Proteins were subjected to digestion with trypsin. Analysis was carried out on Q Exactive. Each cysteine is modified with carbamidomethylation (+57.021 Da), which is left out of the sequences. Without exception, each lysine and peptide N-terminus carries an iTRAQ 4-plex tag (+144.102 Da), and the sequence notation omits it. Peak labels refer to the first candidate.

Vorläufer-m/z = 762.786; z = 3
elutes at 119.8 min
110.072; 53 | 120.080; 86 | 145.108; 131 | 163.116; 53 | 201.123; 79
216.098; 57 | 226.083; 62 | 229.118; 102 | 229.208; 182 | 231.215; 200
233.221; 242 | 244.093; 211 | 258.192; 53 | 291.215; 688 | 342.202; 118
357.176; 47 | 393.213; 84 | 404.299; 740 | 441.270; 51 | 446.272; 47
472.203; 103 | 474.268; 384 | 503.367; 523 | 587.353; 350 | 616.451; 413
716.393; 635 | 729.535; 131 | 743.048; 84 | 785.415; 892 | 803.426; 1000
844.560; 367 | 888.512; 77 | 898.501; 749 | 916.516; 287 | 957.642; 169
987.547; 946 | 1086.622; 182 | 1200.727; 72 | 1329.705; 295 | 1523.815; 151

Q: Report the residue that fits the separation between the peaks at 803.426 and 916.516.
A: The match is leucine or isoleucine (L/I): gap 113.090, residue mass 113.084.

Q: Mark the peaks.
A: y1 +K 291.215; y2 +L 404.299; y3 +V 503.367; y4 +L 616.451; y5 +I 729.535; y6 +D 844.560; y7 +I 957.642; y9 +NE 1200.727; b1 +L 258.192; b3 +SE 474.268; b4 +L 587.353; b5 +E 716.393; b6 +S 803.426; b7 +I 916.516; b8 +A 987.547; b9 +V 1086.622; b11 +NE 1329.705; b6-H2O 785.415; b7-H2O 898.501; a3 446.272; a7 888.512; int(SI) 201.123; int(NE-CO) 216.098; int(NE-H2O) 226.083; int(ID) 229.118; int(NE) 244.093; int(IDI) 342.202; int(NEI) 357.176; int(DILV) 441.270; int(NEID) 472.203; intact tag 145.108

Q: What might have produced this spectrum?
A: LSELESIAVNEIDILVLK
Posterior probability: 0.99

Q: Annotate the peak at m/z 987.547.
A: What appears at m/z 987.547 is b8, namely the first 8 residues (LSELESIA), charge 1+.